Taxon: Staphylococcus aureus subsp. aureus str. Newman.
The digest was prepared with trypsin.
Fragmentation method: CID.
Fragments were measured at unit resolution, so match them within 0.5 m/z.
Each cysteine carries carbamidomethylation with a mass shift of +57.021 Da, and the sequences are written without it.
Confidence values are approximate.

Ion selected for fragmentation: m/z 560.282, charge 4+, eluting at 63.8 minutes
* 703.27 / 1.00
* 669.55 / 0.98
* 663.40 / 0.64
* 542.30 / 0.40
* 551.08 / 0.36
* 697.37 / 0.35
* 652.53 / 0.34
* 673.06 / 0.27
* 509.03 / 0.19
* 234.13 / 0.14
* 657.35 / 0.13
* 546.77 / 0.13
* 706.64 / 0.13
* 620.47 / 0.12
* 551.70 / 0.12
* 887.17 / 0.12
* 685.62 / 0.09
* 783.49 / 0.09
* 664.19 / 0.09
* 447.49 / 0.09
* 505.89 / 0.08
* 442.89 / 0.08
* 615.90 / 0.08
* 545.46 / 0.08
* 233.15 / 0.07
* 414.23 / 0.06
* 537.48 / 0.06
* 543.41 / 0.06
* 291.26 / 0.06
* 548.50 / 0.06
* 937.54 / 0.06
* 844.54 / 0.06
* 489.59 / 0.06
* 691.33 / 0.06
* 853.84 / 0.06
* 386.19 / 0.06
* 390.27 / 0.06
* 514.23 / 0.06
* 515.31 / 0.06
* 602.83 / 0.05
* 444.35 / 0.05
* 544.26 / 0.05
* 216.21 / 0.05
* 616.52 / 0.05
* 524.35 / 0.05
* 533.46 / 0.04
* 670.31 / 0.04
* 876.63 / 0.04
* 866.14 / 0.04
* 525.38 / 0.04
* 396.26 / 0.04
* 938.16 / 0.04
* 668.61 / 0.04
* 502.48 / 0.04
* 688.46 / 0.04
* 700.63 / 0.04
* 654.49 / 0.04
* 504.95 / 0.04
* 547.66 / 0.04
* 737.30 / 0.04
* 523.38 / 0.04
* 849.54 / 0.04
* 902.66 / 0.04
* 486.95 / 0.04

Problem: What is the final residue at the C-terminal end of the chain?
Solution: Lysine [K].

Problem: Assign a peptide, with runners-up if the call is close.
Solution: {"MTFKQEENTIEVVRPSDSK": 0.99}

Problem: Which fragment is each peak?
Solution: 703.27 (y18 3+) | 669.55 (y17 3+) | 673.06 (y12 2+) | 509.03 (y9 2+) | 234.13 (y2) | 620.47 (y16 3+) | 615.90 (y11 2+) | 233.15 (b2) | 866.14 (y15 2+)

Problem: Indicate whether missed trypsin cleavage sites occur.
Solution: Number missed: 1, directly after K4.

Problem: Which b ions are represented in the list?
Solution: b2.

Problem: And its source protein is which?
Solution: Large ribosomal subunit protein uL6 (rplF, A6QJ77), residues 41 to 59.

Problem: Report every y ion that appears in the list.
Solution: y2, y9, y11, y12, y15, y16, y17 and y18.